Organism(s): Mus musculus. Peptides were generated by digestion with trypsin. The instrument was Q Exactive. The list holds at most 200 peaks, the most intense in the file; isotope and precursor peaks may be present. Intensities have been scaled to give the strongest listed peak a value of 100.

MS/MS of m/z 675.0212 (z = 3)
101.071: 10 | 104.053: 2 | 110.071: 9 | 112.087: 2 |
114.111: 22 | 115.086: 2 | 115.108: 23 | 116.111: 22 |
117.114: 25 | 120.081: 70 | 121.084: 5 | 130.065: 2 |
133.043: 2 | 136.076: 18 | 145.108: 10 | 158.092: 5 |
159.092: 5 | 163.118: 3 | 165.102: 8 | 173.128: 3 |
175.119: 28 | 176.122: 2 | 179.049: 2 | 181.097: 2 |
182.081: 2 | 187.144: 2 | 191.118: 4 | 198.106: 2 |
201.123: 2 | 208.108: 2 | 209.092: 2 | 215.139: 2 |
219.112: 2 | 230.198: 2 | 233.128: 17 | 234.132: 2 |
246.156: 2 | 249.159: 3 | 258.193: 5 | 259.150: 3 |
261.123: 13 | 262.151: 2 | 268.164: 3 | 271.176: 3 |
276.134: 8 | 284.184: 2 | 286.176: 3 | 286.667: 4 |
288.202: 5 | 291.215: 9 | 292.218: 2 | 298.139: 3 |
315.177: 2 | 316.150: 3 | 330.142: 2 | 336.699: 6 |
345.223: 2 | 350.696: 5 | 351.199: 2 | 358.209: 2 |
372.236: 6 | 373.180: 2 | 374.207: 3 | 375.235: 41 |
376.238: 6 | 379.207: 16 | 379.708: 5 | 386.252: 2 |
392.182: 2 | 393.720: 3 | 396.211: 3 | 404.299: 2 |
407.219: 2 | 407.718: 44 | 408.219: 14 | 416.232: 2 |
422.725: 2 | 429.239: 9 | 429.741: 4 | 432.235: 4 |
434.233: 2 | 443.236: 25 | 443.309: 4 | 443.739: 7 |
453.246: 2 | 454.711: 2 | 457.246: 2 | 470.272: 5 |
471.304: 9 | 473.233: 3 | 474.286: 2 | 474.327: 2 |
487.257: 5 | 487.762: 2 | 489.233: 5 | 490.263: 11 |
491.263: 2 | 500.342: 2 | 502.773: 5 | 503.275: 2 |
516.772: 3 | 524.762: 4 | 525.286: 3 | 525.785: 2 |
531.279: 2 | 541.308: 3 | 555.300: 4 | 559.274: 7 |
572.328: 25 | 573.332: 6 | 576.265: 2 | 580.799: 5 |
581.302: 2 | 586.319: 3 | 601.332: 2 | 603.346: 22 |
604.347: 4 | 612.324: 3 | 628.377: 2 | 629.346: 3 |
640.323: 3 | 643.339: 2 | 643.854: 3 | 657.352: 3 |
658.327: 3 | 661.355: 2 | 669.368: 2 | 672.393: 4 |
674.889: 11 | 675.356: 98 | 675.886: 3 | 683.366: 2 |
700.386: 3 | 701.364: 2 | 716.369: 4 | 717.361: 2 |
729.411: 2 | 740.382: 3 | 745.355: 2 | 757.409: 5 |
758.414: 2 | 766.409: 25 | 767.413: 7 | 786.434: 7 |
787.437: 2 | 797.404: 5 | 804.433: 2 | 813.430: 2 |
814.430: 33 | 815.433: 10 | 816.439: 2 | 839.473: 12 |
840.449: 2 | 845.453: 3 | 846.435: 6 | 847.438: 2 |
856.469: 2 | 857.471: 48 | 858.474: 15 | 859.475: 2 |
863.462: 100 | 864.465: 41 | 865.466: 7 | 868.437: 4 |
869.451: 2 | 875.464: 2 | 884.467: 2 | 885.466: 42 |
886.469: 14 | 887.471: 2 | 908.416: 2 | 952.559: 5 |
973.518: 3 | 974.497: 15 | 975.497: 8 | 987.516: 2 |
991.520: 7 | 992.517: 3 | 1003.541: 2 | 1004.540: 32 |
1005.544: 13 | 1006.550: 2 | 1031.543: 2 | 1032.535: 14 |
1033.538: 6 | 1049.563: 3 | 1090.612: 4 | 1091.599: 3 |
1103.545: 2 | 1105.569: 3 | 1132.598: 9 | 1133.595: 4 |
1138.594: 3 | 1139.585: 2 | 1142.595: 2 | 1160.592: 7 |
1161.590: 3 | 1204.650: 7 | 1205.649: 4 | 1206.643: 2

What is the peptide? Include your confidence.
[iTRAQ4plex]-RVGDGAGGAFQPYLDSLR
Reliability: 0.99
Competing matches: none found

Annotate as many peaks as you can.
{"175.119": "y1", "288.202": "y2", "375.235": "y3", "490.263": "y4", "603.346": "y5", "766.409": "y6", "863.462": "y7", "432.235": "y7(2+)", "991.520": "y8", "1138.594": "y9", "572.328": "b4", "286.667": "b4(2+)", "629.346": "b5", "315.177": "b5(2+)", "700.386": "b6", "350.696": "b6(2+)", "757.409": "b7", "379.207": "b7(2+)", "814.430": "b8", "407.718": "b8(2+)", "885.466": "b9", "443.236": "b9(2+)", "1032.535": "b10", "516.772": "b10(2+)", "1160.592": "b11", "580.799": "b11(2+)", "868.437": "b16(2+)", "158.092": "y1-17", "271.176": "y2-17", "358.209": "y3-17", "473.233": "y4-17", "586.319": "y5-17", "845.453": "y7-18", "846.435": "y7-17", "973.518": "y8-18", "974.497": "y8-17", "487.257": "y8-18(2+)", "717.361": "y14-18(2+)", "555.300": "b4-17", "612.324": "b5-17", "683.366": "b6-17", "740.382": "b7-17", "797.404": "b8-17", "434.233": "b9-18(2+)", "672.393": "a6", "729.411": "a7", "786.434": "a8", "857.471": "a9", "1004.540": "a10", "1132.598": "a11", "173.128": "int. SL-28", "191.118": "int. AF-28", "201.123": "int. SL", "219.112": "int. AF", "233.128": "int. PY-28", "261.123": "int. PY", "276.134": "int. FQ", "298.139": "int. LDS-18", "316.150": "int. LDS", "374.207": "int. PYL", "392.182": "int. YLD", "489.233": "int. PYLD", "576.265": "int. PYLDS", "101.071": "Q immonium", "112.087": "R-17 immonium", "120.081": "F immonium", "136.076": "Y immonium", "145.108": "intact tag", "114.111": "reporter", "115.108": "reporter", "116.111": "reporter", "117.114": "reporter", "121.084": "F immonium+i", "176.122": "y1+i", "234.132": "int. PY-28+i", "351.199": "b6(2+)+i", "376.238": "y3+i", "379.708": "b7(2+)+i", "408.219": "b8(2+)+i", "443.739": "b9(2+)+i", "487.762": "y8-18(2+)+i", "491.263": "y4+i", "573.332": "b4+i", "581.302": "b11(2+)+i", "604.347": "y5+i", "758.414": "b7+i", "767.413": "y6+i", "787.437": "a8+i", "815.433": "b8+i", "816.439": "b8+2i", "847.438": "y7-17+i", "858.474": "a9+i", "859.475": "a9+2i", "864.465": "y7+i", "865.466": "y7+2i", "886.469": "b9+i", "887.471": "b9+2i", "975.497": "y8-17+i", "992.517": "y8+i", "1005.544": "a10+i", "1006.550": "a10+2i", "1033.538": "b10+i", "1133.595": "a11+i", "1161.590": "b11+i"}

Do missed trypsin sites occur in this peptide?
Number missed: 1, directly after R1.

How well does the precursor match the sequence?
Computed m/z 675.0208, giving +0.6 ppm error.

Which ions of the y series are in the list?
y1, y2, y3, y4, y5, y6, y7, y8 and y9.